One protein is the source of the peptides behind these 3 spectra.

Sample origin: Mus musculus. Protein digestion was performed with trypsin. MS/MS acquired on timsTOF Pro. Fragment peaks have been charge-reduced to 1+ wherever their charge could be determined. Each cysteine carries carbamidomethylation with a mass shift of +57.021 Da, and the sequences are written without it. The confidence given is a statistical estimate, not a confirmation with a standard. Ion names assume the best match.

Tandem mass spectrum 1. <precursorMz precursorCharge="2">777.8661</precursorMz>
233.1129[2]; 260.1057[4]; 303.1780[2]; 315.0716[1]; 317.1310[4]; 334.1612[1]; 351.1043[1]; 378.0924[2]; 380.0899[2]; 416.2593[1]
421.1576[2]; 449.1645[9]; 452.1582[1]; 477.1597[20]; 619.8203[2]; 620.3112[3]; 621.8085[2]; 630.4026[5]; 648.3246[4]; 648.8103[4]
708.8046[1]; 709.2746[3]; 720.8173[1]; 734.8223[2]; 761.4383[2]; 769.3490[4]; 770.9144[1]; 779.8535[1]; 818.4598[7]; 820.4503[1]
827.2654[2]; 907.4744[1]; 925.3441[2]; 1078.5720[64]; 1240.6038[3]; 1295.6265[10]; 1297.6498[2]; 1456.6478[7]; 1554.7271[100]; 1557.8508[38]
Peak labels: 303.1780 is y2 +QR | 416.2593 is y3 +L | 630.4026 is y4 +K(hib) | 761.4383 is y5 +M | 818.4598 is y6 +G | 1078.5720 is y8 +PY | 1295.6265 is y10 +GC | 648.3246 is y10^2+ | 260.1057 is b2 +VC | 317.1310 is b3 +G | 477.1597 is b4 +C | 925.3441 is b8 | 449.1645 is a4 | 769.3490 is precursor-NH3^2+ | 1554.7271 is precursor | 378.0924 is int(CGC) | 421.1576 is int(CPY)
Candidate: VCGCPYGMK(hib)LQR 90%

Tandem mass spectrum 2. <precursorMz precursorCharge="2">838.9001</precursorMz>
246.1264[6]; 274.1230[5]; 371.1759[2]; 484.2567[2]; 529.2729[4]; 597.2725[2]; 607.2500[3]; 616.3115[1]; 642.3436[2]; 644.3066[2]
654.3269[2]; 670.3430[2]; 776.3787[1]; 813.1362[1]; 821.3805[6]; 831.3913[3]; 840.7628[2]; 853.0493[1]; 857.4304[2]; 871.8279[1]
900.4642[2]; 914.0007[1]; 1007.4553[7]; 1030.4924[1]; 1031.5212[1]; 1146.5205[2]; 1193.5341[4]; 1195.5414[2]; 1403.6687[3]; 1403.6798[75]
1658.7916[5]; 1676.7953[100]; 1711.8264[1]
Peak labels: 607.2500 is y5 | 821.3805 is y6 +K(hib) | 1007.4553 is y7 +W | 1193.5341 is y8 +W | 597.2725 is y8^2+ | 1403.6798 is y10 +PI | 274.1230 is b2 +CI | 371.1759 is b3 +P | 484.2567 is b4 +I | 670.3430 is b5 +W | 246.1264 is a2 | 642.3436 is a5 | 1676.7953 is precursor
Candidate: CIPIWWK(hib)CDGQK 90%

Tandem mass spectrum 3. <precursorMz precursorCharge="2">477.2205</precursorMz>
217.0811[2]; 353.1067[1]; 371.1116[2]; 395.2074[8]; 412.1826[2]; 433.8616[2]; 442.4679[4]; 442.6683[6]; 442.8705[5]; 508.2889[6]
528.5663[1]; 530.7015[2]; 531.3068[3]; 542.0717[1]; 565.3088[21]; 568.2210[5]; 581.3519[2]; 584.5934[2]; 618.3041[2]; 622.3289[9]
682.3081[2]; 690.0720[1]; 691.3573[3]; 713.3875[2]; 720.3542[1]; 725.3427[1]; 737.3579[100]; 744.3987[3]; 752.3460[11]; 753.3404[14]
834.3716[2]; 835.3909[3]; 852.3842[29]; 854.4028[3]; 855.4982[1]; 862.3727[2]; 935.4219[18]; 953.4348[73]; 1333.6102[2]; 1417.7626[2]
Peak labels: 395.2074 is y3 +GYR | 508.2889 is y4 +L | 565.3088 is y5 +G | 622.3289 is y6 +G | 737.3579 is y7 +N(deam) | 852.3842 is y8 +D | 217.0811 is b2 +TD | 834.3716 is y8-H2O | 953.4348 is precursor
Candidate: TDN(deam)GGLGYR 99%

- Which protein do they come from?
  Low-density lipoprotein receptor-related protein 2 (Lrp2, A2ARV4).